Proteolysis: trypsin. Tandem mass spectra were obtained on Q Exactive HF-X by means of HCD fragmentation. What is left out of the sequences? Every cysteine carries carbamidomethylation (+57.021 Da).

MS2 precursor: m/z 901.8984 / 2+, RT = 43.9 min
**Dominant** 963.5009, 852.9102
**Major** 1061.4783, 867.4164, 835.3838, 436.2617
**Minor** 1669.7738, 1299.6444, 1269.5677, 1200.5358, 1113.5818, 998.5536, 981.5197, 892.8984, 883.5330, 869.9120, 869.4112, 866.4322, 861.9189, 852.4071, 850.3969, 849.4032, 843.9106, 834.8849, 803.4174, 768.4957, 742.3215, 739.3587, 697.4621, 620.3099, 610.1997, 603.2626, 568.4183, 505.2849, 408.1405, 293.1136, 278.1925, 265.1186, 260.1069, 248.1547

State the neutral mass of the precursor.
From (m/z − 1.00728) × 2 we get 1801.782 Da.

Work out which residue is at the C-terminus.
Arginine, R.

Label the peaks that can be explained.
436.2617 y4 | 603.2626 y5 +S(ph) | 1061.4783 y9 | 293.1136 b2 +YE | 408.1405 b3 +D | 610.1997 b5 +SD | 742.3215 b6 +K(+4) | 1200.5358 b10 | 505.2849 y5-98 | 620.3099 y6-98 | 963.5009 y9-98 | 1269.5677 b11-98 | 265.1186 a2 | 852.9102 parent-98^2 | 892.8984 parent-18^2 | 248.1547 internal DK(+4)

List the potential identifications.
YEDSDK(+4)PFVDS(ph)PASR(+6) (confidence 0.99)

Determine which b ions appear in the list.
b2, b3, b5, b6 and b10.